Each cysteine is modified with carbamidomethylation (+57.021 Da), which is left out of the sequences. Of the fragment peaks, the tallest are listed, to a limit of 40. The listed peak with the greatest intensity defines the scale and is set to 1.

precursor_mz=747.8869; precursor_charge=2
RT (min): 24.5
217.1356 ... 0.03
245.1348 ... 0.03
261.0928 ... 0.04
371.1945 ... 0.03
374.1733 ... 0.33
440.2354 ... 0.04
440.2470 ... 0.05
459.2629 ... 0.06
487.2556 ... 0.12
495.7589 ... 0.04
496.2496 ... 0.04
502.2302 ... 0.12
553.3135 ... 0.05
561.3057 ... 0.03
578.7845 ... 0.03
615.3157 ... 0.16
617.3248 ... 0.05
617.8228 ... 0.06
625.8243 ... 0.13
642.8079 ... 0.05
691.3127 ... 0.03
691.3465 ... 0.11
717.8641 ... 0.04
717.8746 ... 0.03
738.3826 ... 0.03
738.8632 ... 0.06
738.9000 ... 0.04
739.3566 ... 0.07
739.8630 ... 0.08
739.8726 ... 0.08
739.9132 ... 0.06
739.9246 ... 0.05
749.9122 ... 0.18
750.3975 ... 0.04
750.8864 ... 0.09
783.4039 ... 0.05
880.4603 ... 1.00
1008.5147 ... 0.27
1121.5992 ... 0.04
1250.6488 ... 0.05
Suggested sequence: IMEIQPTELHQR (0.99)
Mods: none | Cleavages seen: 8 of 11
Annotation:
mz,ion
440.2354,y3+ +HQR
553.3135,y4+ +L
783.4039,y6+ +TE
880.4603,y7+ +P
1008.5147,y8+ +Q
1121.5992,y9+ +I
561.3057,y9++
1250.6488,y10+ +E
625.8243,y10++
691.3465,y11++ +M
245.1348,b2+ +IM
374.1733,b3+ +E
487.2556,b4+ +I
615.3157,b5+ +Q
495.7589,y8-H2O++
496.2496,y8-NH3++
217.1356,a2+
459.2629,a4+
371.1945,internal EIQ
440.2470,internal IQPT
502.2302,internal MEIQ

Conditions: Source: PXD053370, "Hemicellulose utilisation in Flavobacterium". Sample source (organism): Flavobacterium sp. F52. The proteins were cleaved with trypsin. The instrument used was Orbitrap Fusion.